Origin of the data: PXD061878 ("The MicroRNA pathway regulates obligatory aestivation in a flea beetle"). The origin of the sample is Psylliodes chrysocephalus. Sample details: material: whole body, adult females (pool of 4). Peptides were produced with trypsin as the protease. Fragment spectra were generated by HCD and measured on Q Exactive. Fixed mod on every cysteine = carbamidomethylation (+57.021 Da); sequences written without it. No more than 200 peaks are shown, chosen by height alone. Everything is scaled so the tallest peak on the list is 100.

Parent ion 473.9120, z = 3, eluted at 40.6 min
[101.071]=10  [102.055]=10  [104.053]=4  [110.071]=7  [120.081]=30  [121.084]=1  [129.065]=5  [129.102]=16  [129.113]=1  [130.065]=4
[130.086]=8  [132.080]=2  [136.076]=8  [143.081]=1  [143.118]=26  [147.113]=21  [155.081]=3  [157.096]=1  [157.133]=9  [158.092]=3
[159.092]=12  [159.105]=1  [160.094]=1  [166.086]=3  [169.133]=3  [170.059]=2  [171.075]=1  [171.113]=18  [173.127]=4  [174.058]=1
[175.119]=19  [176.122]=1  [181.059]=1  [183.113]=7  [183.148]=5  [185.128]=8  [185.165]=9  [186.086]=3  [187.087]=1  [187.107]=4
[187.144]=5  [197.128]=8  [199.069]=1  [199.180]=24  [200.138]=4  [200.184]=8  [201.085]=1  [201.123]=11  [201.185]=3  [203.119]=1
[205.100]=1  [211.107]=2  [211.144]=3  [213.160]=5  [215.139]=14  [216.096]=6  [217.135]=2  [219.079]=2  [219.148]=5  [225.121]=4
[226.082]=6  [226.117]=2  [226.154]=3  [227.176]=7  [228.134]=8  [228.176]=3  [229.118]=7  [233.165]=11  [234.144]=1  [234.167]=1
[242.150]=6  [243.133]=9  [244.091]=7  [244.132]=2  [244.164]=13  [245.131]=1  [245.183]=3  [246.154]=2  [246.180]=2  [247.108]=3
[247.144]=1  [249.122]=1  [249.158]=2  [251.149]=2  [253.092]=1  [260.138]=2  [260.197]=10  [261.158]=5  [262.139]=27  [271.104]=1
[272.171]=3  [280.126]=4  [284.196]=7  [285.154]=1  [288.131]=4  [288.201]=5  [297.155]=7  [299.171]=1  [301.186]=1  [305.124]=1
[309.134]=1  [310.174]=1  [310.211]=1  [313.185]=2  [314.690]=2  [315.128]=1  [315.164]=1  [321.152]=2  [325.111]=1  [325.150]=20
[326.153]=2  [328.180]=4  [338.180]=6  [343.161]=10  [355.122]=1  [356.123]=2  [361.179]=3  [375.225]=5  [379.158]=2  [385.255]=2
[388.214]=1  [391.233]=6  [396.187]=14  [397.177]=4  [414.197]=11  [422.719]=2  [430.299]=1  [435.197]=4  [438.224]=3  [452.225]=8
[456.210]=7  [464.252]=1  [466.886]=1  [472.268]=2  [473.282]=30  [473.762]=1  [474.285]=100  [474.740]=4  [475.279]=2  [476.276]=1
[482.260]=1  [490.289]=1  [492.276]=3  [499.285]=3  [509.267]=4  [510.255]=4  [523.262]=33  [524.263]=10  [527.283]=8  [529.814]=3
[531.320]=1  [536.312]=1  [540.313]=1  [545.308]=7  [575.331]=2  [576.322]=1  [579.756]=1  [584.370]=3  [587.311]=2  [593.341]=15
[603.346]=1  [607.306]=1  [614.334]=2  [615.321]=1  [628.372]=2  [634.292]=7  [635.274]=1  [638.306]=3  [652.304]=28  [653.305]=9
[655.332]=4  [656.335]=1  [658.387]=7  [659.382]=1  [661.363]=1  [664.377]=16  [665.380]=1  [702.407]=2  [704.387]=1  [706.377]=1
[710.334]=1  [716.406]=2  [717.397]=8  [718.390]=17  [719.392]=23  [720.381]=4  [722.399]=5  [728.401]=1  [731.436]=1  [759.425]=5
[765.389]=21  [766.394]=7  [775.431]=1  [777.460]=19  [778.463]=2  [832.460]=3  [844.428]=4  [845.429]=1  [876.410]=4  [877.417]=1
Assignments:
175.119	y1
338.180	y2
452.225	y3
523.262	y4
652.304	y5
765.389	y6
244.091	b2
343.161	b3
414.197	b4
527.283	b5
158.092	y1-17
321.152	y2-17
435.197	y3-17
634.292	y5-18
635.274	y5-17
438.224	y7-18(2+)
226.082	b2-18
325.150	b3-18
396.187	b4-18
509.267	b5-18
510.255	b5-17
102.055	a1
216.096	a2
315.164	a3
499.285	a5
284.196	internal VAL
285.154	internal NVA
313.185	internal ALQ
315.128	internal EAN
101.071	immonium Q
129.113	immonium R
136.076	immonium Y
176.122	y1+i
326.153	b3-18+i
524.263	y4+i
653.305	y5+i
766.394	y6+i
Top hit: ENVALQLEANYR 0.99
Mods: none; Chemical formula: C61H98N18O21; Share of listed intensity explained: 26%; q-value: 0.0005; Taxon: Psylliodes chrysocephalus; Precursor neutral mass: 1418.714 Da; Stretches of unproven order: E1-N2